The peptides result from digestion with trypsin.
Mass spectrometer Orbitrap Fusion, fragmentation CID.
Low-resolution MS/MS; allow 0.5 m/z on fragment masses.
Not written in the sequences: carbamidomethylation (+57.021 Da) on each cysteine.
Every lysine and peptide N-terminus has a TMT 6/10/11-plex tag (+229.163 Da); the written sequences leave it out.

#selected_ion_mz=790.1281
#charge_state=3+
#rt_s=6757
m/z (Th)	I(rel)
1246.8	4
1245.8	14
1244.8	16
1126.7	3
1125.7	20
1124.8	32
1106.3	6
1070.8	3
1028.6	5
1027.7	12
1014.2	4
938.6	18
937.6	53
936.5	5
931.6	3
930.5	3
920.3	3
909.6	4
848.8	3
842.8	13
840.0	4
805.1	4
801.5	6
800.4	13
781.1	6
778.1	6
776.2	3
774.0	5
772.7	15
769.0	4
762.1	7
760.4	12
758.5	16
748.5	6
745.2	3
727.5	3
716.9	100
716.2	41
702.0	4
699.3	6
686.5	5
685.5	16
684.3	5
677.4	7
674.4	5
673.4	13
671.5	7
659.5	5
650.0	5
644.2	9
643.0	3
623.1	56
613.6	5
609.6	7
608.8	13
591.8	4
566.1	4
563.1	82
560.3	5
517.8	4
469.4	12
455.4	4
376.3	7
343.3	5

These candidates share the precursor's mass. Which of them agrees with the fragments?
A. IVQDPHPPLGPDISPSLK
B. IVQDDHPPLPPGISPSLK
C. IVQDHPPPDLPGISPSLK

The answer is B, IVQDDHPPLPPGISPSLK. The b and y ions that match come to 11 for A, 22 for B and 14 for C.

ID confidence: 99%
Assigned peaks: 343.3 b1; 376.3 y1; 469.4 b6^2; 563.1 y9^2; 623.1 b9^2; 671.5 b10^2; 673.4 y4; 674.4 y4 isotope; 685.5 b4; 686.5 b4 isotope; 716.9 y12^2; 748.5 b12^2; 760.4 y5; 800.4 b5; 801.5 b5 isotope; 805.1 b13^2; 842.8 y14^2; 909.6 a6; 937.6 b6; 938.6 b6 isotope; 1027.7 y8; 1028.6 y8 isotope; 1124.8 y9; 1125.7 y9 isotope; 1244.8 b9; 1245.8 b9 isotope